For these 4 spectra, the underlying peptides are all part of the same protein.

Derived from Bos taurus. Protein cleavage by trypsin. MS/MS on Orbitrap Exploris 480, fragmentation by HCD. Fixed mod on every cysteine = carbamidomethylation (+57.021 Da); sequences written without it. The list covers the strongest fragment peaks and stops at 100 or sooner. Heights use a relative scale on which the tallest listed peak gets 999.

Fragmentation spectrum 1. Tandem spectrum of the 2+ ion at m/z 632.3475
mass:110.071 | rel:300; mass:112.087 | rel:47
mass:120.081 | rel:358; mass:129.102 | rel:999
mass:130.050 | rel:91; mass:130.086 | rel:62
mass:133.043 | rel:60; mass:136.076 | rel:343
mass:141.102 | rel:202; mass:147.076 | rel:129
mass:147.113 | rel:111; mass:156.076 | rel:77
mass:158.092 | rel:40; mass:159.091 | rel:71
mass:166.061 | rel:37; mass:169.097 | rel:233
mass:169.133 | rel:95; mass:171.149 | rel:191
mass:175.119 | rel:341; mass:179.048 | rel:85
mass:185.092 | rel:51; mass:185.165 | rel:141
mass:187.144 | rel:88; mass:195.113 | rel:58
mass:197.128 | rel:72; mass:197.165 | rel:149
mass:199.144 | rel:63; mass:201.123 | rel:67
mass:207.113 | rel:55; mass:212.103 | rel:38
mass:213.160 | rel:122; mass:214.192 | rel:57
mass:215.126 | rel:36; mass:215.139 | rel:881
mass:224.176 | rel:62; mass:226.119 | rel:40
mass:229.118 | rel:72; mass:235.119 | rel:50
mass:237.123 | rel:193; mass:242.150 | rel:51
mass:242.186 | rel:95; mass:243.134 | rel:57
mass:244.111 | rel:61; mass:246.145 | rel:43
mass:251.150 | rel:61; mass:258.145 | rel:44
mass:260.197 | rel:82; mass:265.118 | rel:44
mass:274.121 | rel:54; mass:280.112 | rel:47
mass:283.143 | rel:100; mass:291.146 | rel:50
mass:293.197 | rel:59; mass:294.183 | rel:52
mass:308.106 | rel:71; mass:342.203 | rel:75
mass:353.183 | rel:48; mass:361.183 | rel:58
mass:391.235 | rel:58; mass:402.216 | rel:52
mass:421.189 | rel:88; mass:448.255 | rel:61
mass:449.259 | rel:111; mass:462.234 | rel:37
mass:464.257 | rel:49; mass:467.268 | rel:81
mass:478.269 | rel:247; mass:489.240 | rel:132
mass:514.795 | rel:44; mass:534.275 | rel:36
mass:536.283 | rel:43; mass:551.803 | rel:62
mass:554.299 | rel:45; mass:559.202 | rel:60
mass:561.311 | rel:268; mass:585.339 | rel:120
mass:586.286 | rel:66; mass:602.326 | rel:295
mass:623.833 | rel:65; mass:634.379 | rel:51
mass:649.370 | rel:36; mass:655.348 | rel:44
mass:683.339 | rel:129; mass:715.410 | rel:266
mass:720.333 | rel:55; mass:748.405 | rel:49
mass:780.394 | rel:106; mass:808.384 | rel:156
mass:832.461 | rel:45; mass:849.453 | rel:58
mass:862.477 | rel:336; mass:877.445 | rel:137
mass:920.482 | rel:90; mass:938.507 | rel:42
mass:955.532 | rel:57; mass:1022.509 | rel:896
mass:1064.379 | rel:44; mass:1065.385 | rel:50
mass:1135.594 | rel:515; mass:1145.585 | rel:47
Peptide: KLCFLLQADR - 99%
Marked peaks:
112.087 → imm R-NH3
120.081 → imm F
133.043 → imm C(cam)
158.092 → y1-NH3
175.119 → y1
214.192 → a2
224.176 → b2-H2O
242.186 → b2
361.183 → y3
402.216 → b3
421.189 → internal LCF
489.240 → y4
534.275 → internal LCFL
536.283 → b9-H2O(2+)
602.326 → y5
623.833 → precursor-NH3(2+)
715.410 → y6
862.477 → y7
1022.509 → y8
1135.594 → y9

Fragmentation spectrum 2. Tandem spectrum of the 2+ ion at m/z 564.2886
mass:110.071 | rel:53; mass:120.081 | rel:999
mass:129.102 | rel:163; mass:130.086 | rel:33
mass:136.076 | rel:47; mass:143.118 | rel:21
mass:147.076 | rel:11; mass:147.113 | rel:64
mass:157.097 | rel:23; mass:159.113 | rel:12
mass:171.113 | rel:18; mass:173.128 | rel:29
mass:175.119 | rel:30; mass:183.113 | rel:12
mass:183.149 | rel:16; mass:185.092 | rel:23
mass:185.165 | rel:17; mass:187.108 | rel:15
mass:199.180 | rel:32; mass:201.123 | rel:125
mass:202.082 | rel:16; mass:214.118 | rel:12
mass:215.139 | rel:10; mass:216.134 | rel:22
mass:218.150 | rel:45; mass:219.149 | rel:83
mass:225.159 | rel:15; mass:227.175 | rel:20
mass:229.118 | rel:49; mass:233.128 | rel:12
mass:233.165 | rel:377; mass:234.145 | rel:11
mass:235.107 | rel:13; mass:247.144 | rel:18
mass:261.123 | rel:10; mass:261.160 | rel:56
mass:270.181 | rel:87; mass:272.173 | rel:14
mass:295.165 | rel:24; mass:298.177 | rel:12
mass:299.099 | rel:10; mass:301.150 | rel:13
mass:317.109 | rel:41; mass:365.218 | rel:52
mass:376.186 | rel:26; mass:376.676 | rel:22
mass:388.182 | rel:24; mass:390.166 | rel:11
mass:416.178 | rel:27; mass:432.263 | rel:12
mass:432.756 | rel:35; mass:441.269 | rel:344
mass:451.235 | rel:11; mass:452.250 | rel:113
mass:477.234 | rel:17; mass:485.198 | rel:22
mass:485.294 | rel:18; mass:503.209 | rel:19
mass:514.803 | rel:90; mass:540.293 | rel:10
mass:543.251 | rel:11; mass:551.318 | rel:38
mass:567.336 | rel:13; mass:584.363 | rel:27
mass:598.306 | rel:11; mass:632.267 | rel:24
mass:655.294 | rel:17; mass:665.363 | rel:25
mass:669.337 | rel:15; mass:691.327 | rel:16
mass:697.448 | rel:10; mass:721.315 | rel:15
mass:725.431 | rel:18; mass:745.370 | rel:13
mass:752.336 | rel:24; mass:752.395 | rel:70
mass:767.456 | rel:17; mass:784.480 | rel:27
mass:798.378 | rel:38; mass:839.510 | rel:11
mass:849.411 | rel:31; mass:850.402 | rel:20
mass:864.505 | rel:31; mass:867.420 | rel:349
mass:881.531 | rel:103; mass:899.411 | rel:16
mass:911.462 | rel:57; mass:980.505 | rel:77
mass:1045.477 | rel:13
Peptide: FLDSNVSFAK - 99%
Marked peaks:
120.081 → imm F
129.102 → y1-H2O
130.086 → y1-NH3
147.113 → y1
159.113 → internal VS-CO
187.108 → internal VS
201.123 → y2-NH3
202.082 → internal SN
214.118 → internal NV
218.150 → y2
229.118 → internal LD
233.165 → a2
235.107 → internal SF
261.160 → b2
299.099 → internal DSN-H2O
301.150 → internal SNV
317.109 → internal DSN
365.218 → y3
376.186 → b3
388.182 → internal SNVS
416.178 → internal DSNV
452.250 → y4
551.318 → y5
665.363 → y6
752.395 → y7
849.411 → y8-H2O
867.420 → y8
980.505 → y9
Likely interfering peptide: SKLEEFFAR/2 at m/z 563.80, with y1 175.119, b2 216.134, y4 540.293, y5 669.337, y6 798.378, y7 911.462

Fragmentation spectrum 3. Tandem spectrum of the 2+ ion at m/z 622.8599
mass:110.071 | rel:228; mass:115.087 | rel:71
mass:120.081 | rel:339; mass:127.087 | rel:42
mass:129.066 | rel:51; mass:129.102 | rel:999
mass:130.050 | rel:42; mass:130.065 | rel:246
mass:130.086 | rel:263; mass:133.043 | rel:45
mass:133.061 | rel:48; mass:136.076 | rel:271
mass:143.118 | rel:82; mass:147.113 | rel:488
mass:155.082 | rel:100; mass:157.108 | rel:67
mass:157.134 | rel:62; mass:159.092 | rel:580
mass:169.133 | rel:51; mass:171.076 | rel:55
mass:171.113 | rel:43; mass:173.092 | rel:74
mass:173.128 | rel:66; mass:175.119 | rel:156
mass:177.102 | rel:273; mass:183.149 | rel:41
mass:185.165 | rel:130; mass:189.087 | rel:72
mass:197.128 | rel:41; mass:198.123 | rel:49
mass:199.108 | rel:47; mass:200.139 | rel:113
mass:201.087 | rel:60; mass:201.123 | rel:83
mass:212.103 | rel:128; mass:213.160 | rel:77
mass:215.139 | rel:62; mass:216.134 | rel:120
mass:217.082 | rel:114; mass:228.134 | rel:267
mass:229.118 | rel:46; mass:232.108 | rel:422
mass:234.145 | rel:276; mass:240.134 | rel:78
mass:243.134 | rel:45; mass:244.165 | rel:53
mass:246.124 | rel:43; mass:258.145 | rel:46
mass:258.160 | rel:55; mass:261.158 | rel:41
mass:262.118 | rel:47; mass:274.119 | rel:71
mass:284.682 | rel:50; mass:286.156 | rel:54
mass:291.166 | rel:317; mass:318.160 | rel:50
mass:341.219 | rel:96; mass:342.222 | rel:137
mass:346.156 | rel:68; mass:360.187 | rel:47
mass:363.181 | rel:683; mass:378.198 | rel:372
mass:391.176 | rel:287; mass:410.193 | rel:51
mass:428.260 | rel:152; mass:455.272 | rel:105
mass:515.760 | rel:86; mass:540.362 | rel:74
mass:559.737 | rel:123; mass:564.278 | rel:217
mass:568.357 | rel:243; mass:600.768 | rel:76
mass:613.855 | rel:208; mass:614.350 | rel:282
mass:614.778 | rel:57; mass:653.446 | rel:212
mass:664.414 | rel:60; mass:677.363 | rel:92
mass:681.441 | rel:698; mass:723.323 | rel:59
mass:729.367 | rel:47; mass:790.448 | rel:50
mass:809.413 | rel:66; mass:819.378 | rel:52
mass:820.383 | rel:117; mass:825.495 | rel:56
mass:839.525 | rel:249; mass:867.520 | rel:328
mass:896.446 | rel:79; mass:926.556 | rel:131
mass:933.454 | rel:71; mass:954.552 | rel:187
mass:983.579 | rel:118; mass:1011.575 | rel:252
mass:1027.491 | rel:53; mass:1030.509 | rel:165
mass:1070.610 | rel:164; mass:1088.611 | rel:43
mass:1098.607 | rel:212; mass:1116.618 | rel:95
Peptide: RGQILLWSGSK - 99%
Marked peaks:
129.102 → y1-H2O
130.086 → y1-NH3
147.113 → y1
159.092 → imm W
216.134 → y2-H2O
234.145 → y2
284.682 → b5(2+)
291.166 → y3
360.187 → y4-H2O
378.198 → y4
455.272 → b4
540.362 → a5
564.278 → y5
568.357 → b5
613.855 → precursor-H2O(2+)
614.350 → precursor-NH3(2+)
653.446 → a6
664.414 → b6-NH3
677.363 → y6
681.441 → b6
790.448 → y7
839.525 → a7
867.520 → b7
926.556 → a8
954.552 → b8
983.579 → a9
1011.575 → b9
1070.610 → a10
1088.611 → y10
1098.607 → b10

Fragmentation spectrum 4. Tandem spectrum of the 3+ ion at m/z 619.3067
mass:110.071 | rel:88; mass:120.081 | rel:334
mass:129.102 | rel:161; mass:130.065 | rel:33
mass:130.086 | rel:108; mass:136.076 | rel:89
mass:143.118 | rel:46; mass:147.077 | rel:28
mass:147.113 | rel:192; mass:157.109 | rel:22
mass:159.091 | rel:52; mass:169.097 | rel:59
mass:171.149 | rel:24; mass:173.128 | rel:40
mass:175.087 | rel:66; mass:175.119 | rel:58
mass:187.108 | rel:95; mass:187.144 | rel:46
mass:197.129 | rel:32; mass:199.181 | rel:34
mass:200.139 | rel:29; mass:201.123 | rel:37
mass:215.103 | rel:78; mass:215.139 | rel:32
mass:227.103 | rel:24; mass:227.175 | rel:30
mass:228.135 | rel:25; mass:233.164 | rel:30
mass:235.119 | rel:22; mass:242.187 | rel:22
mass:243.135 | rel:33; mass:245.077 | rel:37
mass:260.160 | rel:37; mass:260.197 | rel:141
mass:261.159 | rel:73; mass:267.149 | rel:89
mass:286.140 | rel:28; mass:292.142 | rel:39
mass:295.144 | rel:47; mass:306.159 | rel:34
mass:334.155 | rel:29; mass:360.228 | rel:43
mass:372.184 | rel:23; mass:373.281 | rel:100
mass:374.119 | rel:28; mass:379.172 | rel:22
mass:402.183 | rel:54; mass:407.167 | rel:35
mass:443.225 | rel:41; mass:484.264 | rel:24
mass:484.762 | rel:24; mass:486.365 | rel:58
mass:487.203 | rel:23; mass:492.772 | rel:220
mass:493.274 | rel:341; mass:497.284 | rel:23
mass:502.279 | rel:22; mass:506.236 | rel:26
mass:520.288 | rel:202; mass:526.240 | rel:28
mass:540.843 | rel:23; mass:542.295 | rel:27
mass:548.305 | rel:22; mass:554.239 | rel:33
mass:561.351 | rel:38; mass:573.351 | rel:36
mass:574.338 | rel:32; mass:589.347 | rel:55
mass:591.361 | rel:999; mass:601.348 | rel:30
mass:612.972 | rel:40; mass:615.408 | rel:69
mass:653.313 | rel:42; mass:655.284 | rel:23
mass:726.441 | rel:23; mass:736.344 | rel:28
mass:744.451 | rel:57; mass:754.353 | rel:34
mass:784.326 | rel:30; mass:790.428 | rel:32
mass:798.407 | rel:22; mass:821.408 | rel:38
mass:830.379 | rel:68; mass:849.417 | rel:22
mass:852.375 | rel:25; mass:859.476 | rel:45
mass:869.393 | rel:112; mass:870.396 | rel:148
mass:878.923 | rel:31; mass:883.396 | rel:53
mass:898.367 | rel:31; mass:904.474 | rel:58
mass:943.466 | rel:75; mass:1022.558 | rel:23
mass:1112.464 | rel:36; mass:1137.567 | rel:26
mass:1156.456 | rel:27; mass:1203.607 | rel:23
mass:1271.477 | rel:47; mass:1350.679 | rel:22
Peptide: VDGPHFTENDEEILLK - 99%
Marked peaks:
110.071 → imm H
120.081 → imm F
129.102 → y1-H2O
130.086 → y1-NH3
147.113 → y1
187.108 → a2
187.144 → y3(2+)
215.103 → b2
242.187 → y2-H2O
260.197 → y2
292.142 → internal GPH
373.281 → y3
374.119 → internal DEE
407.167 → internal DGPH
486.365 → y4
487.203 → internal DEEI
506.236 → b5
615.408 → y5
726.441 → y6-H2O
736.344 → b7-H2O
744.451 → y6
754.353 → b7
821.408 → y14(2+)
859.476 → y7
878.923 → y15(2+)
883.396 → b8
1112.464 → b10
1203.607 → y10
1350.679 → y11

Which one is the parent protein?
Rod cGMP-specific 3',5'-cyclic phosphodiesterase subunit alpha (PDE6A, P11541).

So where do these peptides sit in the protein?
FLDSNVSFAK (12-21), KLCFLLQADR (84-93), VDGPHFTENDEEILLK (198-213), RGQILLWSGSK (237-247).

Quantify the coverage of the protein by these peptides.
The protein has 859 residues and they cover 47 of them (5%).